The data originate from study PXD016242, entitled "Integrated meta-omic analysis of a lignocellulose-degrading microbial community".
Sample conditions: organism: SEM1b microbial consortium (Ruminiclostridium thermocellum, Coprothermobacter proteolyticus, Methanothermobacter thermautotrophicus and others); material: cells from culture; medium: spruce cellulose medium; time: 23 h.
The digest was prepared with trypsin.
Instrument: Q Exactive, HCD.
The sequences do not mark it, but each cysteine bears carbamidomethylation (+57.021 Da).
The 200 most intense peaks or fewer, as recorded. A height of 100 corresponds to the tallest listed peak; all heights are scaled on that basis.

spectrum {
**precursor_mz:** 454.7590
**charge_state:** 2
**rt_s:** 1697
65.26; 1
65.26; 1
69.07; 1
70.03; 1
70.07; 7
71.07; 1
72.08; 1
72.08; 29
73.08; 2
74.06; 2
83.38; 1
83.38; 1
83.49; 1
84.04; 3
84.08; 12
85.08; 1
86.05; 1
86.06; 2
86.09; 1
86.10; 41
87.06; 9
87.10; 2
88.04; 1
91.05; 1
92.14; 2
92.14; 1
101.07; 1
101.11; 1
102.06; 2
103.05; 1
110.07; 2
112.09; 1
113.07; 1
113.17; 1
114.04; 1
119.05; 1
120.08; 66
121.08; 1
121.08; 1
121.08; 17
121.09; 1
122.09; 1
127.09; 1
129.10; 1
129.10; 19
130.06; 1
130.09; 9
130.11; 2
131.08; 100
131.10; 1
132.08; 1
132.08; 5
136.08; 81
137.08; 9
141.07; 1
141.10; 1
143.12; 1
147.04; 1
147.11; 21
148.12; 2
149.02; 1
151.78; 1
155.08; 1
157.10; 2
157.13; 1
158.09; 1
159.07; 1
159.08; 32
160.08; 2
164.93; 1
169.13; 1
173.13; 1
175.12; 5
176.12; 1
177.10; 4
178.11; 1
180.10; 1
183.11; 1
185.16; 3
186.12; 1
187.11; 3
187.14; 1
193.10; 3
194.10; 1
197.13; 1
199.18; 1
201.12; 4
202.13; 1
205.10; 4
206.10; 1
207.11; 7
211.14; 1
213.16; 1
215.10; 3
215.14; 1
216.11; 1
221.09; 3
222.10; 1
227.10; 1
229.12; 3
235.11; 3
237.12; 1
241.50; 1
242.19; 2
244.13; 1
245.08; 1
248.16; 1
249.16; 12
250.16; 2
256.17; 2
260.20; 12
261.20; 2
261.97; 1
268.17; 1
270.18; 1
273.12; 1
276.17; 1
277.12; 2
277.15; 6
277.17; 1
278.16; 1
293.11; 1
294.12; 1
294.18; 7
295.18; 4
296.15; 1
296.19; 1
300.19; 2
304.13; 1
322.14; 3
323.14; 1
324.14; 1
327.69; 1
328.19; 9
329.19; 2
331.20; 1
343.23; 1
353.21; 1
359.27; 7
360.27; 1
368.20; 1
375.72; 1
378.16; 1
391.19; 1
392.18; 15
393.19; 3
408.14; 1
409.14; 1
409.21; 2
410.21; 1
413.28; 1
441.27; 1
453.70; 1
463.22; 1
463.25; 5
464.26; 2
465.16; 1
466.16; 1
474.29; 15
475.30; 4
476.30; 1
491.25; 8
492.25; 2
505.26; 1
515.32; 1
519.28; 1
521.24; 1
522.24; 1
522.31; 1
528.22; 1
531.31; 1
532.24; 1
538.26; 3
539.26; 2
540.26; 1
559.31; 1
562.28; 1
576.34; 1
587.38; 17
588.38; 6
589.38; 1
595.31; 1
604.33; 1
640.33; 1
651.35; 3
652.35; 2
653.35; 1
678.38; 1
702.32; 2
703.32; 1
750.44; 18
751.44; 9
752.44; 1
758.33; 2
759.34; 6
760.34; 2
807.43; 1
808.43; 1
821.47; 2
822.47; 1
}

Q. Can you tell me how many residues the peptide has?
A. 8 amino acid residues.

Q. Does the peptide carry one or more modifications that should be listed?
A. No, there is none to report.

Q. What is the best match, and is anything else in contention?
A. SAYIDVIK (99%)

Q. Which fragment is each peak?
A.
imm(V)	72.08
imm(V) isotope	73.08
imm(K-NH3)	84.08
imm(K-NH3) isotope	85.08
imm(L/I)	86.10
imm(L/I) isotope	87.10
imm(D)	88.04
imm(K)	101.11
y1-H2O	129.10
y1-NH3	130.09
y1-H2O isotope	130.11
a2	131.08
a2 isotope	132.08
imm(Y)	136.08
imm(Y) isotope	137.08
b2-H2O	141.07
y1	147.11
y1 isotope	148.12
b2	159.08
b2 isotope	160.08
int(VI-CO)	185.16
int(DV-CO)	187.11
int(ID-CO)	201.12
int(ID-CO) isotope	202.13
int(AY-CO)	207.11
int(VI)	213.16
int(DV)	215.10
int(DV) isotope	216.11
int(ID)	229.12
int(AY)	235.11
y2-H2O	242.19
int(YI-CO)	249.16
int(YI-CO) isotope	250.16
y2	260.20
y2 isotope	261.20
int(YI)	277.15
int(YI) isotope	278.16
b3-H2O	304.13
b3	322.14
b3 isotope	323.14
int(IDV)	328.19
int(IDV) isotope	329.19
y3	359.27
y3 isotope	360.27
y6²⁺	375.72
int(YID)	392.18
int(YID) isotope	393.19
int(IDVI)	441.27
int(AYID)	463.22
y4	474.29
y4 isotope	475.30
y4 2nd isotope	476.30
int(YIDV)	491.25
int(YIDV) isotope	492.25
b5-H2O	532.24
y5	587.38
y5 isotope	588.38
y5 2nd isotope	589.38
y6	750.44
y6 isotope	751.44
y6 2nd isotope	752.44
y7	821.47
y7 isotope	822.47

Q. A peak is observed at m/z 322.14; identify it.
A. Peak m/z 322.14 -> b3: the first 3 residues (SAY), charge 1+.